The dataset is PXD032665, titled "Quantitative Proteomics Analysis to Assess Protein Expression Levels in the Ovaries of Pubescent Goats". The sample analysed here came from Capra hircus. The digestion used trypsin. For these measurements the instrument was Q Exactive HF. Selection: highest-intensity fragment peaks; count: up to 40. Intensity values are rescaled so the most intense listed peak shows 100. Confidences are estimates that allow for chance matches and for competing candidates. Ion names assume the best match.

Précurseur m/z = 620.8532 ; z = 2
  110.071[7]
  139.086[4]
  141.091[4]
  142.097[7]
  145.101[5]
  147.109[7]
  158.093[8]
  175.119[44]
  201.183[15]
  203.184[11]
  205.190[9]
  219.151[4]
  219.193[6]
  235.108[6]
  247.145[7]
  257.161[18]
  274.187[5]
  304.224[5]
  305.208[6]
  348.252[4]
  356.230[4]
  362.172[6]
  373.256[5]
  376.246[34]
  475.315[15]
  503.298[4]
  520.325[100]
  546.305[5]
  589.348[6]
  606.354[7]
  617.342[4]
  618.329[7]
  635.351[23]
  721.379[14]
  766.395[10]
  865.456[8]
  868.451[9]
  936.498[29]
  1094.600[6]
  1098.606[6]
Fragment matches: y1-NH3 at 158.093 | y1 at 175.119 | internal-FV-CO at 219.151 | internal-FV at 247.145 | y2-NH3 at 257.161 | y2 at 274.187 | a1 at 348.252 | y3-NH3 at 356.230 | internal-N(+0.98)FV at 362.172 | y3 at 373.256 | b1 at 376.246 | b2 at 475.315 | y4-NH3 at 503.298 | y4 at 520.325 | b3 at 606.354 | y5-NH3 at 618.329 | y5 at 635.351 | b4 at 721.379 | y6 at 766.395 | y7 at 865.456 | b5 at 868.451
Best candidate: (+304.21)-AVMN(+0.98)FVVR
Reliability: 99%
Modifications: an iTRAQ 8-plex tag on the N-terminus and deamidation on N4 | Chemical formula: C49[13C]7H93N14[15N]O14S | Calculated mass: 1239.6952 Da | Precursor mass error: -2.7 ppm | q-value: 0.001 | Stretches of unproven order: none